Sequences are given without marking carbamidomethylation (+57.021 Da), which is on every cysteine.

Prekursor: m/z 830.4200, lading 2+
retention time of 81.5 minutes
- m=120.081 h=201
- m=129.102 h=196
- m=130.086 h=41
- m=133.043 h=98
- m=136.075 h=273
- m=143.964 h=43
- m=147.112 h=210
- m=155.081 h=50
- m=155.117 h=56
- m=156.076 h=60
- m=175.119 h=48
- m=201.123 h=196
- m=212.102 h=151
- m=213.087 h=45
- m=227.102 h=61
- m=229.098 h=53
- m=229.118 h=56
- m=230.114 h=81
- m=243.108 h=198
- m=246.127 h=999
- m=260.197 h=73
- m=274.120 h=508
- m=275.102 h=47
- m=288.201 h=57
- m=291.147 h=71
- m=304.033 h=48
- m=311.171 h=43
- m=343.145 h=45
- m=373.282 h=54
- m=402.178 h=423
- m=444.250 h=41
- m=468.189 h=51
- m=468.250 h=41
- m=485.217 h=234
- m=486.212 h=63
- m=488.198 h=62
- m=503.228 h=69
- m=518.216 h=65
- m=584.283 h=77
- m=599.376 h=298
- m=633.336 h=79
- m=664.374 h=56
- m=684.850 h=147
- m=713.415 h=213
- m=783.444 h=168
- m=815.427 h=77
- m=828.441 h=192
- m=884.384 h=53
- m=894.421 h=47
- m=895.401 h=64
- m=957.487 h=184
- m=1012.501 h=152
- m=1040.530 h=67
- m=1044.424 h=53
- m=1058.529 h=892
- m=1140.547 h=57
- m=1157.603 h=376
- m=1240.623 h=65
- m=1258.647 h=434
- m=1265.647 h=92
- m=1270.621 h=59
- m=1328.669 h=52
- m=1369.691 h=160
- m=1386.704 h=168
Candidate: CLQTVTEDNPELLK
Estimated probability: 0.99
Formula: C70H118N18O26S | Error: +4.2 ppm | Matched intensity: 72% | Bond coverage: 11 of 13 | From protein: HEAT repeat-containing protein 3 (HEATR3, Q7Z4Q2) | Protein positions: 210-223 | Taxon: Homo sapiens | Precursor neutral mass: 1658.825 Da | Residues the ladder does not order: C1-L2, P10-E11
Fragment matches: 147.112 = y1, 260.197 = y2, 373.282 = y3, 599.376 = y5, 713.415 = y6, 828.441 = y7, 957.487 = y8, 1058.529 = y9, 1157.603 = y10, 1258.647 = y11, 1386.704 = y12, 274.120 = b2, 402.178 = b3, 503.228 = b4, 129.102 = y1-H2O, 130.086 = y1-NH3, 1040.530 = y9-H2O, 1240.623 = y11-H2O, 1369.691 = y12-NH3, 684.850 = y12-H2O^2+, 485.217 = b4-H2O, 584.283 = b5-H2O, 1044.424 = b9-NH3, 133.043 = a1, 246.127 = a2, 201.123 = int TV, 212.102 = int NP, 227.102 = int PE, 230.114 = int QT

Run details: Taxonomy: Homo sapiens. Recorded for this sample: material: cultured cells; medium: RPMI 1640 with 10% fetal calf serum. The experiment used HCD for fragmentation.